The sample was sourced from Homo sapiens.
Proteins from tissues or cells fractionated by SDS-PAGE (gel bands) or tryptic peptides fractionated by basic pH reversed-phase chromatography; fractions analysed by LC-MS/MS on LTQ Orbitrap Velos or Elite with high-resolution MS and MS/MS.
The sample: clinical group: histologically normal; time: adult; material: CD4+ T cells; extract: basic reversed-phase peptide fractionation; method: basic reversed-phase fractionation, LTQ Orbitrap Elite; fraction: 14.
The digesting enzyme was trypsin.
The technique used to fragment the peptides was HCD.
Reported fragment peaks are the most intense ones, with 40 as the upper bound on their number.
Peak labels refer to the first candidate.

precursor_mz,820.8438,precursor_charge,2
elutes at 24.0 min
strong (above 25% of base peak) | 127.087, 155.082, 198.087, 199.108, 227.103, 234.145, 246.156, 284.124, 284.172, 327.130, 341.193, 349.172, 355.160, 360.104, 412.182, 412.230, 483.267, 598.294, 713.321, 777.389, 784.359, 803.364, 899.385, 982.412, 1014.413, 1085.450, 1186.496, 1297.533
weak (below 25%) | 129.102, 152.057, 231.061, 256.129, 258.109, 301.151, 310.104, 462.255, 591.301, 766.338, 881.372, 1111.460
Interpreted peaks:
ion	m/z
y2 +HK	284.17
y3 +G	341.19
y4 +A	412.23
y5 +A	483.27
y6 +D	598.29
y7 +D	713.32
y8 +A	784.36
y9 +D	899.39
y10 +D	1014.41
y11 +A	1085.45
y12 +T	1186.50
b2 +(carb)-GP	198.09
b3 +E	327.13
y1-H2O	129.10
y9-H2O	881.37
y13-NH3	1297.53
int. PE-CO	199.11
int. PE	227.10
int. DD	231.06
int. EQ	258.11
int. QTA	301.15
int. PEQ	355.16
Top candidate: (carb)-GPEQTADDADDAAGHK, near certain
Chemical formula: C64H97N21O30
Theoretical neutral mass: 1639.6710 Da
Precursor error: +1.2 ppm
Explained intensity: 63%
Measured neutral mass: 1639.673 Da
Order not shown by the fragments: G1-P2, H15-K16